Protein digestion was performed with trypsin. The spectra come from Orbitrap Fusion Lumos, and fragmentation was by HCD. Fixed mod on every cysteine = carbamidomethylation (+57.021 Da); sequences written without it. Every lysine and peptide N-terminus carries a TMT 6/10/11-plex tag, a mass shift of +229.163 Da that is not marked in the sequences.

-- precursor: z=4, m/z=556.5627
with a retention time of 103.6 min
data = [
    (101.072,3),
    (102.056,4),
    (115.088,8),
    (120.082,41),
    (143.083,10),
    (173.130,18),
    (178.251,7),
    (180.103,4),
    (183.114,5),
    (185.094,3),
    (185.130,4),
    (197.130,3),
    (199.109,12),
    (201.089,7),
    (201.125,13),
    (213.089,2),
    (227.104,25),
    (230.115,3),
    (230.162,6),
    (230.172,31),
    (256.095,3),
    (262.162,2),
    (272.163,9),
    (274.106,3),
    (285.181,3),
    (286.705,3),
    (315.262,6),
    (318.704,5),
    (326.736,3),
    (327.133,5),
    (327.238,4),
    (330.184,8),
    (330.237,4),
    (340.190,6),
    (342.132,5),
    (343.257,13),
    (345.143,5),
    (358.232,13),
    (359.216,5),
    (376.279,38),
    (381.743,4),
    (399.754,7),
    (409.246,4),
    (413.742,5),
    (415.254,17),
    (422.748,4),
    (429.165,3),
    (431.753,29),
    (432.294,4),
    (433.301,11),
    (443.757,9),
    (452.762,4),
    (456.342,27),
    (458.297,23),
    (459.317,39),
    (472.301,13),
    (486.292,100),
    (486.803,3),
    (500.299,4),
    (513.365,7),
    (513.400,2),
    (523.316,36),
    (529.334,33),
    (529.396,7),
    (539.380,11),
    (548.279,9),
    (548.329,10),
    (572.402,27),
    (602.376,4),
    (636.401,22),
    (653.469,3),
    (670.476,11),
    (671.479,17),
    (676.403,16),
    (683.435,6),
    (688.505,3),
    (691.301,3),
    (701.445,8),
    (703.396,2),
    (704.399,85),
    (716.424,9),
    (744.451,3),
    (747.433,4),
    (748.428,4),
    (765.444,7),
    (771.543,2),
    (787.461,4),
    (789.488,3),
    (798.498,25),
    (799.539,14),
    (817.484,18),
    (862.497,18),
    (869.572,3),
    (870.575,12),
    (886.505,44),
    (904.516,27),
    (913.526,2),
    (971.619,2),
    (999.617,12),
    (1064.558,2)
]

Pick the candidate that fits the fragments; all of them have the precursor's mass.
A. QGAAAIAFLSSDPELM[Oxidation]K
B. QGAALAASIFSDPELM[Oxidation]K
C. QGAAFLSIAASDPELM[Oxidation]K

Pick C, QGAAFLSIAASDPELM[Oxidation]K. A count of matched b and y ions gives 12 for A, 12 for B and 15 for C.

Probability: 0.99
Identified fragments: 376.279 -> y1, 523.316 -> y2, 262.162 -> y2^2, 636.401 -> y3, 318.704 -> y3^2, 765.444 -> y4, 862.497 -> y5, 431.753 -> y5^2, 1064.558 -> y7, 358.232 -> b1, 415.254 -> b2, 486.292 -> b3, 704.399 -> b5, 817.484 -> b6, 904.516 -> b7, 459.317 -> y2-CH4SO, 230.162 -> y2-CH4SO^2, 572.402 -> y3-CH4SO, 286.705 -> y3-CH4SO^2, 701.445 -> y4-CH4SO, 747.433 -> y4-H2O, 798.498 -> y5-CH4SO, 399.754 -> y5-CH4SO^2, 422.748 -> y5-H2O^2, 913.526 -> y6-CH4SO, 886.505 -> b7-H2O, 330.237 -> a1, 458.297 -> a3, 676.403 -> a5, 789.488 -> a6, 115.088 -> AA-CO internal, 143.083 -> AA internal, 173.130 -> LS-CO internal, 183.114 -> LS-H2O internal, 185.094 -> DP-CO internal, 185.130 -> IA internal, 199.109 -> PE-CO internal, 201.125 -> LS internal, 213.089 -> DP internal, 227.104 -> PE internal, 230.115 -> AAS internal, 256.095 -> ASD-H2O internal, 272.163 -> SIA internal, 274.106 -> ASD internal, 340.190 -> PEL internal, 342.132 -> DPE internal, 345.143 -> AASD internal, 429.165 -> SDPE internal, 101.072 -> Imm-Q, 102.056 -> Imm-E, 120.082 -> Imm-F, 230.172 -> whole tag